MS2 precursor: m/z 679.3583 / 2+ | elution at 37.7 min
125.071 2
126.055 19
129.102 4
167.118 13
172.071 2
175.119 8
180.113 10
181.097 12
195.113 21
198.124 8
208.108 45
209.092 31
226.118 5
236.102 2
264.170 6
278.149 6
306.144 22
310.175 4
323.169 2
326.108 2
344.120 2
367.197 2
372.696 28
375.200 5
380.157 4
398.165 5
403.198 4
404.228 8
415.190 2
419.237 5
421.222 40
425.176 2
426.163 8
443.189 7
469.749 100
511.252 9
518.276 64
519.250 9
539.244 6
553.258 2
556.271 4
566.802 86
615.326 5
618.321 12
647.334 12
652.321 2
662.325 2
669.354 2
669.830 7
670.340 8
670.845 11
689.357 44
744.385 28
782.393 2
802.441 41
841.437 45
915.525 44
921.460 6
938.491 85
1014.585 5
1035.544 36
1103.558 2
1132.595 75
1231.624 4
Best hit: QPPPPPPPMPFR
Posterior probability: 0.99
Chemical formula: C65H96N16O14S
Calculated mass: 1356.7013 Da
Mass error: +0.6 ppm
Share of listed intensity explained: 71%
Bond coverage: 9 of 11
Neutral mass: 1356.702 Da
Order not fixed by the main ion series: P8-M9, P10-F11
Peak assignments: 175.119 y1, 419.237 y3, 647.334 y5, 744.385 y6, 372.696 y6++, 841.437 y7, 421.222 y7++, 938.491 y8, 469.749 y8++, 1035.544 y9, 518.276 y9++, 1132.595 y10, 566.802 y10++, 615.326 y11++, 226.118 b2, 323.169 b3, 208.108 b2-H2O, 209.092 b2-NH3, 306.144 b3-NH3, 403.198 b4-NH3, 921.460 b9-H2O, 198.124 a2, 670.845 prec-NH3++, 167.118 internal-PP-CO, 195.113 internal-PP

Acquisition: Species: Homo sapiens. How were the ions fragmented? By HCD.